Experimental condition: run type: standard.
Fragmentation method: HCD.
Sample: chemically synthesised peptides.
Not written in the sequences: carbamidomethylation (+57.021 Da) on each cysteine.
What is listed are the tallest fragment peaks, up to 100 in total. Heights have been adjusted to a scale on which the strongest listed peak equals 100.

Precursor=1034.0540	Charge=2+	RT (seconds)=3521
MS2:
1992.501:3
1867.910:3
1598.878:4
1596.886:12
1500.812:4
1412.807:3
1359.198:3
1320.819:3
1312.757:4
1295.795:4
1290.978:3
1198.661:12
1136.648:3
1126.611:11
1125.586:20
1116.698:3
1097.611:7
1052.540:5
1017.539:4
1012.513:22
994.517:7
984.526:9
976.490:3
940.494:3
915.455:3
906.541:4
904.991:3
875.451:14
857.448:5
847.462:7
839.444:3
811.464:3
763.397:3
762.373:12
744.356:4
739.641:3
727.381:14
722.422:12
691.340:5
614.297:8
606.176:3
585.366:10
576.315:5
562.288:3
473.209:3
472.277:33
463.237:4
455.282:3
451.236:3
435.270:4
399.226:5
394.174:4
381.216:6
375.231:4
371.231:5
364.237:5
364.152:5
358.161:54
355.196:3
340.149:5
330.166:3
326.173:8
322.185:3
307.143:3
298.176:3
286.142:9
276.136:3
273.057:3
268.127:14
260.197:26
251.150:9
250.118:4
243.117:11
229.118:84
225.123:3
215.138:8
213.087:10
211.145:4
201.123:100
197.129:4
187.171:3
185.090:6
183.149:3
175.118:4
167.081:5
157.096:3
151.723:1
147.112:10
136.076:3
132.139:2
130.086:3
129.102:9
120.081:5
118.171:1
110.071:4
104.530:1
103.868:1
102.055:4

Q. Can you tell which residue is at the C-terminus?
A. Lysine, i.e. K.

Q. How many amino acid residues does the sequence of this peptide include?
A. The peptide has 18 residues.

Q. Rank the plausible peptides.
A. DIELPSTIYEALHLPDIK
ID confidence: 99%
Alternatives: n/a

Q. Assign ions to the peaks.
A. 147.11 (y1+) | 260.20 (y2+) | 375.23 (y3+) | 472.28 (y4+) | 585.37 (y5+) | 722.42 (y6+) | 906.54 (y8+) | 1198.66 (y10+) | 1412.81 (y12+) | 1596.89 (y14+) | 229.12 (b2+) | 358.16 (b3+) | 129.10 (y1-H2O+) | 130.09 (y1-NH3+) | 340.15 (b3-H2O+) | 201.12 (a2+) | 330.17 (a3+) | 157.10 (internal PS-CO) | 167.08 (internal PS-H2O) | 183.15 (internal LP-CO) | 185.09 (internal PS) | 197.13 (internal TI-H2O) | 211.15 (internal LP) | 213.09 (internal PD) | 215.14 (internal TI) | 251.15 (internal LH) | 268.13 (internal PST-H2O) | 286.14 (internal PST) | 298.18 (internal LPS) | 322.19 (internal ALH) | 326.17 (internal LPD) | 364.15 (internal YEA) | 364.24 (internal LHL) | 399.23 (internal LPST) | 435.27 (internal ALHL) | 562.29 (internal PSTIY) | 102.06 (imm E) | 110.07 (imm H) | 136.08 (imm Y)

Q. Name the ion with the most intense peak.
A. The ion at m/z 201.123 is a2+, corresponding to the first 2 residues (DI), charge 1+, minus CO.

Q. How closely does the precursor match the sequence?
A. m/z (calc) = 1034.0541; error = -0.1 ppm.

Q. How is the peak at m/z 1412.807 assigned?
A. mz=1412.807; ion=y12+; description=the last 12 residues (TIYEALHLPDIK), charge 1+